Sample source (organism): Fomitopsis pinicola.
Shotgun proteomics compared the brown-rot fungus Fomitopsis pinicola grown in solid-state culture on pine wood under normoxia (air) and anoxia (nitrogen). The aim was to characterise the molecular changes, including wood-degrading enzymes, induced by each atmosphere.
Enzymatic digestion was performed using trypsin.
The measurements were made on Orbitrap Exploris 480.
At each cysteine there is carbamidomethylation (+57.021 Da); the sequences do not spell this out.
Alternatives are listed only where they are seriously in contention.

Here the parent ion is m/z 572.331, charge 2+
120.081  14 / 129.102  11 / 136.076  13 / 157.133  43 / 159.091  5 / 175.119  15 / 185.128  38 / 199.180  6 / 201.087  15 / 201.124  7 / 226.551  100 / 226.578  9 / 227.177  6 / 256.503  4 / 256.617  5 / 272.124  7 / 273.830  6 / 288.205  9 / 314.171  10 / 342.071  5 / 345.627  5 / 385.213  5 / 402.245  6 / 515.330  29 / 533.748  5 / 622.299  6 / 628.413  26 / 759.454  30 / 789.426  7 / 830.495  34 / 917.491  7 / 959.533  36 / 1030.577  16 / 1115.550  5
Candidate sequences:
1. LAEAMLLNLR [99%]
Monoisotopic mass: 1142.6482 Da | Intensity explained: 61% | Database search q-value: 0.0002
Labelled peaks: 175.119 is y1 | 288.205 is y2 | 402.245 is y3 | 515.330 is y4 | 628.413 is y5 | 759.454 is y6 | 830.495 is y7 | 959.533 is y8 | 1030.577 is y9 | 185.128 is b2 | 314.171 is b3 | 385.213 is b4 | 157.133 is a2 | 199.180 is internal LL-CO | 201.087 is internal AE | 227.177 is internal LL | 272.124 is internal AEA